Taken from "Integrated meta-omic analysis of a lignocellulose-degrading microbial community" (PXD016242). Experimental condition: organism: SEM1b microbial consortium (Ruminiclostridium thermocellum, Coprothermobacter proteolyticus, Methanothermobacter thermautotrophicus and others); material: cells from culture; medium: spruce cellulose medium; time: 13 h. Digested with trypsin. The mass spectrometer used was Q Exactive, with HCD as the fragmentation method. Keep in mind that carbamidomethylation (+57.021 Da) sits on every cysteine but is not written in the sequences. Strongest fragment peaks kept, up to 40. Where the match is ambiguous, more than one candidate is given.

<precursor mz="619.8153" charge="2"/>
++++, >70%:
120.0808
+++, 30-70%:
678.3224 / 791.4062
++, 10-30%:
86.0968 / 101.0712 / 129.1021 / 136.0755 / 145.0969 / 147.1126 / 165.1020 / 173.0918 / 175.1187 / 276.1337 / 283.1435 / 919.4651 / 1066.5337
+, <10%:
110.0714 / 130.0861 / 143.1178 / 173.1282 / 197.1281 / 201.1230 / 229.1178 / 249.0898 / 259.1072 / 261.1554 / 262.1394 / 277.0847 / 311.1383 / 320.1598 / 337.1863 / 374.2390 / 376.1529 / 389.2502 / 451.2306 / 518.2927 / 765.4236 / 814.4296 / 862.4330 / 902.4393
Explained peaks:
86.0968	Imm-L/I
101.0712	Imm-Q
120.0808	Imm-F
145.0969	a2
173.0918	b2
175.1187	y1
276.1337	internal-FQ
320.1598	b3
389.2502	y3
451.2306	y7-H2O²⁺
518.2927	y4
678.3224	y5
791.4062	y6
902.4393	y7-NH3
919.4651	y7
1066.5337	y8
Peptide matches:
1) TAFQICETLR [high, 99%]
PTMs: only the fixed ones | Chemical formula: C53H87N15O17S | Precursor error: +2.9 ppm | Share of listed intensity explained: 68% | From protein: ATP phosphoribosyltransferase regulatory subunit (hisZ, A3DJE9) | Residues: 349-358 | Species: Acetivibrio thermocellus | Precursor neutral mass: 1237.616 Da